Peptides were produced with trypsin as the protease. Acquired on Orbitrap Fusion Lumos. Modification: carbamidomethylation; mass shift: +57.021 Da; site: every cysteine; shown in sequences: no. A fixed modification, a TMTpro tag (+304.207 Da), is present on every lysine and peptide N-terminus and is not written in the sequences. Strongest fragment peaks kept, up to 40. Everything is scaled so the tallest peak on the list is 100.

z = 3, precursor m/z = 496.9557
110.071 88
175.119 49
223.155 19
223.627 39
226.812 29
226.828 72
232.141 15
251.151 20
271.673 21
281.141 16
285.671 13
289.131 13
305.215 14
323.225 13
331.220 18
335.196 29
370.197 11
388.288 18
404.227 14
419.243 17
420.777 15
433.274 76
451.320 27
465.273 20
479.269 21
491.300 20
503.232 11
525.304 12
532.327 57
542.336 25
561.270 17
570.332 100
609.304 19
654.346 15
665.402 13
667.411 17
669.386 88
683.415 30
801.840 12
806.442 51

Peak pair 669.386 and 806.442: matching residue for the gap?
Taking the difference yields 137.056, in agreement with histidine (H), residue mass 137.059.

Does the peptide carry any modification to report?
Nope.

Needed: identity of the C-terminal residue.
Arginine, symbol R.

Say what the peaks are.
175.119	y1 +R
419.243	y3 +IM
532.327	y4 +L
669.386	y5 +H
335.196	y5^2+
806.442	y6 +H
433.274	b1 +Q
570.332	b2 +H
285.671	b2^2+
683.415	b3 +I
479.269	b5^2+ +HH
289.131	y2-NH3
665.402	b3-H2O
542.336	a2
223.155	int HI-CO
251.151	int HI
110.071	Imm-H
305.215	intact tag

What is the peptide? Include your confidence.
#1 QHIHHLIMR (almost certain, 99%)